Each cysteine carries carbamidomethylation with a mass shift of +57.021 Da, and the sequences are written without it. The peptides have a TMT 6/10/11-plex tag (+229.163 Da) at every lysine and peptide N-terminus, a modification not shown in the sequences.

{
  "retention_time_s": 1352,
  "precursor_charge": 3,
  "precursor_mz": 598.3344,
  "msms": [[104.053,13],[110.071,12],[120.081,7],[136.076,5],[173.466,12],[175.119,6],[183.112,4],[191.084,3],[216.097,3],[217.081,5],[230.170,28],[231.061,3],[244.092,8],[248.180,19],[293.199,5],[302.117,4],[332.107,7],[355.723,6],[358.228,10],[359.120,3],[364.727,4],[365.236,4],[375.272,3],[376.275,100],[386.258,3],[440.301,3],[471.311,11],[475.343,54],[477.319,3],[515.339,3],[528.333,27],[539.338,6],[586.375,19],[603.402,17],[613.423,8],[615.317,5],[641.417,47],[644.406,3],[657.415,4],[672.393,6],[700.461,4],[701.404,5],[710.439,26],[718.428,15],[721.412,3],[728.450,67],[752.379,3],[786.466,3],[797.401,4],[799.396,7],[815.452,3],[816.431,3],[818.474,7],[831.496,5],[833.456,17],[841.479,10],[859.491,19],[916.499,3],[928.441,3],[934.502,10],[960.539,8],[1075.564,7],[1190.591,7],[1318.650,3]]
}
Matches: {"QLGLSMTDDQVK": "99%"}
Mods: only the fixed ones | Share of listed intensity explained: 78% | Backbone bonds with an ion: 11 of 11 | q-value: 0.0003 | Neutral mass: 1791.981 Da | Stretches of unproven order: none
Matched peaks:
* 104.053 = imm(M)
* 216.097 = int(DQ-CO)
* 217.081 = int(TD)
* 230.170 = cleaved tag
* 231.061 = int(DD)
* 244.092 = int(DQ)
* 332.107 = int(TDD)
* 358.228 = b1
* 359.120 = int(DDQ)
* 376.275 = y1
* 471.311 = b2
* 475.343 = y2
* 528.333 = b3
* 586.375 = y3-NH3
* 603.402 = y3
* 613.423 = a4
* 641.417 = b4
* 701.404 = y4-NH3
* 710.439 = b5-H2O
* 718.428 = y4
* 728.450 = b5
* 815.452 = y5-H2O
* 816.431 = y5-NH3
* 831.496 = a6
* 833.456 = y5
* 841.479 = b6-H2O
* 859.491 = b6
* 916.499 = y6-H2O
* 934.502 = y6
* 960.539 = b7
* 1075.564 = b8
* 1190.591 = b9
* 1318.650 = b10

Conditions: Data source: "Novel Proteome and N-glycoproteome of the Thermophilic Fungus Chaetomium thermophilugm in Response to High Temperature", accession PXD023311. The sample analysed here came from Thermochaetoides thermophila. Conditions of this sample: strain: CGMCC 3.17990; material: mycelium; medium: CCM medium; time: 3 days growth; temperature: 30, 50 and 55 °C mixed in one TMT set; fraction: 17. Peptides were produced with trypsin as the protease. Mass spectrometer Q Exactive Plus, fragmentation HCD.